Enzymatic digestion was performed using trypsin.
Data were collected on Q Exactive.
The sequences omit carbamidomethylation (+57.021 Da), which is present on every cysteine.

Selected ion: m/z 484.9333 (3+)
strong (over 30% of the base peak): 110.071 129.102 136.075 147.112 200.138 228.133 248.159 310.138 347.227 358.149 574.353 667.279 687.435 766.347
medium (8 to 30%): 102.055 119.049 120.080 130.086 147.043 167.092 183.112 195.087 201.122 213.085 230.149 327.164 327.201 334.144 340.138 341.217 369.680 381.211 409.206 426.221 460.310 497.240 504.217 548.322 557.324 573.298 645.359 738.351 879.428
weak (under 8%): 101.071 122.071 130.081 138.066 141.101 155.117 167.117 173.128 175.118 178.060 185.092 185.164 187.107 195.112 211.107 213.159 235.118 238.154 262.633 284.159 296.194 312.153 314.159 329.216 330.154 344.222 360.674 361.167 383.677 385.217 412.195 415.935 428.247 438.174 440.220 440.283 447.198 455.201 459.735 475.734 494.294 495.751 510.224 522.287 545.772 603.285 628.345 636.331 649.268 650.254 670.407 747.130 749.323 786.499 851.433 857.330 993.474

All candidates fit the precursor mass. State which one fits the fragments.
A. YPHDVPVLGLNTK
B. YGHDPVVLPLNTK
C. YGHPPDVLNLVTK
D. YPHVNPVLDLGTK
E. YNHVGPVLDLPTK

C, that is, YGHPPDVLNLVTK. Tally of matched b and y ions: 3 for A, 5 for B, 20 for C, 3 for D and 3 for E.

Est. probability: 0.99
Labelled peaks:
* 147.112 = y1
* 248.159 = y2
* 347.227 = y3
* 460.310 = y4
* 574.353 = y5
* 687.435 = y6
* 344.222 = y6++
* 786.499 = y7
* 548.322 = y10++
* 645.359 = y12++
* 358.149 = b3
* 455.201 = b4
* 667.279 = b6
* 334.144 = b6++
* 766.347 = b7
* 383.677 = b7++
* 879.428 = b8
* 440.220 = b8++
* 993.474 = b9
* 497.240 = b9++
* 129.102 = y1-H2O
* 130.086 = y1-NH3
* 230.149 = y2-H2O
* 329.216 = y3-H2O
* 557.324 = y5-NH3
* 670.407 = y6-NH3
* 340.138 = b3-H2O
* 649.268 = b6-H2O
* 330.154 = a3
* 738.351 = a7
* 851.433 = a8
* 167.092 = internal-GH-CO
* 167.117 = internal-PP-CO
* 173.128 = internal-VT-CO
* 183.112 = internal-VT-H2O
* 185.092 = internal-PD-CO
* 185.164 = internal-VL-CO
* 195.087 = internal-GH
* 195.112 = internal-PP
* 200.138 = internal-LN-CO
* 201.122 = internal-VT
* 213.085 = internal-PD
* 213.159 = internal-VL
* 228.133 = internal-LN
* 235.118 = internal-HP
* 310.138 = internal-PPD
* 312.153 = internal-PDV
* 327.201 = internal-VLN
* 341.217 = internal-LNL
* 409.206 = internal-PPDV
* 428.247 = internal-NLVT
* 440.283 = internal-VLNL
* 447.198 = internal-HPPD
* 522.287 = internal-PPDVL
* 636.331 = internal-PPDVLN
* 110.071 = immonium H
* 136.075 = immonium Y